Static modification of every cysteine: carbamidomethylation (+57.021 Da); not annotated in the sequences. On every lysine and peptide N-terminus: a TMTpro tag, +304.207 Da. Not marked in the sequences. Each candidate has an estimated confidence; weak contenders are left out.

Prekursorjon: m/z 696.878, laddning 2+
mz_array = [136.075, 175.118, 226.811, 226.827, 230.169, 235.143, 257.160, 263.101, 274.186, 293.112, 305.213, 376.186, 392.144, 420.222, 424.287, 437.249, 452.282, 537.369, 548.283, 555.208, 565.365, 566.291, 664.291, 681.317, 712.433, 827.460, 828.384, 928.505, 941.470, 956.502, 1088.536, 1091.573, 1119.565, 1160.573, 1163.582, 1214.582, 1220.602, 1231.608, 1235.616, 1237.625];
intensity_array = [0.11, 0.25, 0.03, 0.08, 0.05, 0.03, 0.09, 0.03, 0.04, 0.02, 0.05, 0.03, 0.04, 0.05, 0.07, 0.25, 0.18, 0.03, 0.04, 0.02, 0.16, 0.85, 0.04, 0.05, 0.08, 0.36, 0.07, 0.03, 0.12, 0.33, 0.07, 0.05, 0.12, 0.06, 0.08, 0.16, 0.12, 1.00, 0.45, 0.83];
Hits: {"FLFDEYVR": 0.99}
Modified residues: only the fixed ones | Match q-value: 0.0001
Marked peaks: y1 = 175.118, y2 = 274.186, y3 = 437.249, y4 = 566.291, y5 = 681.317, y6 = 828.384, y7 = 941.470, b1 = 452.282, b2 = 565.365, b3 = 712.433, b4 = 827.460, b5 = 956.502, b6 = 1119.565, y2-NH3 = 257.160, y3-NH3 = 420.222, y4-H2O = 548.283, y5-NH3 = 664.291, a1 = 424.287, a2 = 537.369, a5 = 928.505, a6 = 1091.573, internal FD = 263.101, internal EY = 293.112, internal LFD = 376.186, internal FDE = 392.144, internal FDEY = 555.208, Y immonium = 136.075, cleaved tag = 305.213

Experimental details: Protein digestion was performed with trypsin. Instrument of acquisition: Orbitrap Fusion Lumos.